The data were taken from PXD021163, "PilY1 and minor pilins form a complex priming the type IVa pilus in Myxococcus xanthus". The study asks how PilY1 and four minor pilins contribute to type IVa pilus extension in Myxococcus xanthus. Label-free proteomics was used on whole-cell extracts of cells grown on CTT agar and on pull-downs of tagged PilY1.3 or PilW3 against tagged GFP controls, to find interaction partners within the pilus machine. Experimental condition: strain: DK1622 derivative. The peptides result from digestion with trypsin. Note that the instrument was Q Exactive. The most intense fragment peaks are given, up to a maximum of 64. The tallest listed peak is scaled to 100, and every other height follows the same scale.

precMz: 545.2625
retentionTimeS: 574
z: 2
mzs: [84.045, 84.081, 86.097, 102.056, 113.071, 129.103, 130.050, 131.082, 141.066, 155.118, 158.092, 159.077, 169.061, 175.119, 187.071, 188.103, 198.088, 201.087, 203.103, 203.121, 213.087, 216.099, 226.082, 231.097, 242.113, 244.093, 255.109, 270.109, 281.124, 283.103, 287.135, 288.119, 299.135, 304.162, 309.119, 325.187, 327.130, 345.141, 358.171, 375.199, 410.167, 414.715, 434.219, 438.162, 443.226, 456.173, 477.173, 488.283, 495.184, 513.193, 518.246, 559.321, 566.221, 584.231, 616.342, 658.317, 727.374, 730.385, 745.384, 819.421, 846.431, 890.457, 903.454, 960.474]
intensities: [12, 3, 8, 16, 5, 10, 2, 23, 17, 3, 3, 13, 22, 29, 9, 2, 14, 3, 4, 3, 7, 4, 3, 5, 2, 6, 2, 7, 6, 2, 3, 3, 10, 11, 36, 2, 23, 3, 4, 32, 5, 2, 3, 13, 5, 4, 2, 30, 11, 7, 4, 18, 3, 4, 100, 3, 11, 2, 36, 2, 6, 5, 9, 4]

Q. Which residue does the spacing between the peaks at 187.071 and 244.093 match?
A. A residue mass of 57.021, that of glycine (G), matches the observed gap of 57.022.

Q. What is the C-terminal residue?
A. R, arginine.

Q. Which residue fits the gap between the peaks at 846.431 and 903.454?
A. The spacing of 57.023 matches glycine (G), whose residue mass is 57.021.

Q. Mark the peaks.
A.
175.12  y1 +R
304.16  y2 +E
375.20  y3 +A
488.28  y4 +L
559.32  y5 +A
616.34  y6 +G
745.38  y7 +E
846.43  y8 +T
903.45  y9 +G
960.47  y10 +G
187.07  b2 +EG
244.09  b3 +G
345.14  b4 +T
158.09  y1-NH3
287.14  y2-NH3
358.17  y3-NH3
727.37  y7-H2O
414.72  y8-H2O++
443.23  y9-H2O++
169.06  b2-H2O
226.08  b3-H2O
327.13  b4-H2O
456.17  b5-H2O
513.19  b6-H2O
584.23  b7-H2O
102.06  a1
159.08  a2
216.10  a3
201.09  int. AE
203.10  int. TE-CO
213.09  int. TE-H2O
231.10  int. TE
270.11  int. GTE-H2O
288.12  int. GTE
84.05  immonium E-H2O
86.10  immonium L/I

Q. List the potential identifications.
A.
  EGGTEGALAER - 99%

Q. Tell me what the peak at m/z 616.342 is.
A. m/z 616.342 = y6; the last 6 residues (GALAER), charge 1+.